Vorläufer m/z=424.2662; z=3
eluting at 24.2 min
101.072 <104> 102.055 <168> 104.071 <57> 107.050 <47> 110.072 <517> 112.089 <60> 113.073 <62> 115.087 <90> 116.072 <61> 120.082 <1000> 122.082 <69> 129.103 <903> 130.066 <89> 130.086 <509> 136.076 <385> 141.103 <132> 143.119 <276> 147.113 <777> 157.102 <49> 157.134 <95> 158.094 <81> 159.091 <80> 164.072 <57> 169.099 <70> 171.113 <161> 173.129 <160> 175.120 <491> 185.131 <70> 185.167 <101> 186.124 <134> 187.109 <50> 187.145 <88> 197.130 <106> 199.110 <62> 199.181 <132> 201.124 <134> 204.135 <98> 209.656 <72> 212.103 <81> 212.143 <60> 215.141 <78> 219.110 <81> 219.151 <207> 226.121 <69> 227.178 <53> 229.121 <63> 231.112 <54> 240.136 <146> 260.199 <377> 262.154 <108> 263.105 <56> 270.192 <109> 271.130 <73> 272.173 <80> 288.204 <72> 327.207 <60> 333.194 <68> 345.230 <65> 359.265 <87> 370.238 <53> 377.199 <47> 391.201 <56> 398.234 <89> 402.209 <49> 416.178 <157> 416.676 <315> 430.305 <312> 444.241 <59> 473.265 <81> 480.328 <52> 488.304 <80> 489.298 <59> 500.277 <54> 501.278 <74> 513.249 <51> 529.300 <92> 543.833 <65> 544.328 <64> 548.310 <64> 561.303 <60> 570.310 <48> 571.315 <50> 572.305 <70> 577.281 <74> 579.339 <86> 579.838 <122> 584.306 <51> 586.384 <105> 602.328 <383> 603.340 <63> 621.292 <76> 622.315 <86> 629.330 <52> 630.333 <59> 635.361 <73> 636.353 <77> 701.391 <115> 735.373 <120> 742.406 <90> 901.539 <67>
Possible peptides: {"[+57.0215]-LAKLSDGVAVLK": "80%", "LAK[+57.0215]LSDGVAVLK": "5%"}
Source protein: 60 kDa heat shock protein, mitochondrial (HSPD1, P10809)
Location: 394-405
Measured neutral mass: 1269.777 Da
Fragment annotation (first sequence): y1 +K (147.113); y2 +L (260.199); y3 +V (359.265); y4 +A (430.305); y6 +GV (586.384); y9 +LSD (901.539); b1 +[+57.0215]-L (171.113); b3 +AK (370.238); b7 (742.406); y1-18 (129.103); y1-17 (130.086); a1 (143.119)

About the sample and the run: The sample material stems from Homo sapiens. The sample: material: kidney biopsy, formalin-fixed paraffin-embedded; clinical group: focal segmental glomerulosclerosis (children). Proteins were subjected to digestion with trypsin. The instrument was Q Exactive HF, and the fragmentation method was HCD.